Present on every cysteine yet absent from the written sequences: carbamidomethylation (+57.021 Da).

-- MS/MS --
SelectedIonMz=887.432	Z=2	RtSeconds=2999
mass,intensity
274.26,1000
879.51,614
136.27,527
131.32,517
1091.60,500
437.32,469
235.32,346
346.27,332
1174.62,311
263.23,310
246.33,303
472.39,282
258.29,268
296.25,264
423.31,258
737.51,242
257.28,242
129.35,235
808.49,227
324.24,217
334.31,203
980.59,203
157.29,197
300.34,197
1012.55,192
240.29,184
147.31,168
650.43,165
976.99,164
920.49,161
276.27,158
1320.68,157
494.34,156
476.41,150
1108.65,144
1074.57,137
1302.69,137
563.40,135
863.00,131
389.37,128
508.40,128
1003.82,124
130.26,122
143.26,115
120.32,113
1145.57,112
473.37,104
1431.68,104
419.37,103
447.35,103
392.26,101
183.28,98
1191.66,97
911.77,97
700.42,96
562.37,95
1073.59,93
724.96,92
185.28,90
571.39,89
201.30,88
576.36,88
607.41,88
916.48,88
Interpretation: (+42.01)-SAEKLEVCDIDPEVK
Reliability: good, 90%
Also possible: none
Modified residues: acetylation on the N-terminus; Elemental formula: C75H124N18O29S; Calculated mass: 1772.8502 Da; Bonds covered: 5 of 14; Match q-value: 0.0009; Measured neutral mass: 1772.849 Da; Residues the ladder does not order: S1-A2, E3-L5, E6-D11, P12-E13
Interpreted peaks: 246.33 (y2), 472.39 (y4), 147.31 (y1), 1074.57 (y9 or b9), 1302.69 (b11), 473.37 (y4 M+1), 700.42 (y6 or b6), 571.39 (b5), 201.30 (b2)

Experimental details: Organism: Exaiptasia diaphana. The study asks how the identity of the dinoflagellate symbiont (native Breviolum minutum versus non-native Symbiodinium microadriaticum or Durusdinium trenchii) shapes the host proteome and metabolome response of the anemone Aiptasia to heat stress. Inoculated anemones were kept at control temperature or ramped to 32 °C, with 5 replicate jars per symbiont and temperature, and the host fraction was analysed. Recorded for this sample: material: host tissue fraction (symbionts removed). Protein digestion was performed with trypsin. Spectra were acquired by HCD fragmentation; the instrument was Orbitrap Fusion Lumos. Fragment tolerance: 0.5 m/z.